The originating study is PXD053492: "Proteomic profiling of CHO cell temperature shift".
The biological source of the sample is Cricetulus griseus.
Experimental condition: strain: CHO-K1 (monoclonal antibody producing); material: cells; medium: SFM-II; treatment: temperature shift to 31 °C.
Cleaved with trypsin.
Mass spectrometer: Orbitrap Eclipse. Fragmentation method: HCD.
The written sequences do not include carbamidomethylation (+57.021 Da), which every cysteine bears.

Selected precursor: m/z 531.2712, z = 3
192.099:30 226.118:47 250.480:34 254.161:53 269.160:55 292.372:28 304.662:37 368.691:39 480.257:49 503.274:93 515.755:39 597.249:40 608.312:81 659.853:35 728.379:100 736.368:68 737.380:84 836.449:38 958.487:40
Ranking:
1) RPPEQQQPQPHHI, probability 0.99
Modified residues: none
Elemental formula: C69H106N24O20
Calculated monoisotopic mass: 1590.8015 Da
Bonds covered: 7 of 12
Peptide ends: one end was not made by the enzyme
Residues whose order the peaks leave open: R1-P2, P3-E4, P8-Q9, P10-H11, H12-I13
Assignments:
728.38	y6
503.27	y4
608.31	b5
736.37	b6
269.16	y2
254.16	b2
480.26	b4
226.12	QP internal
368.69	b6++
304.66	b5++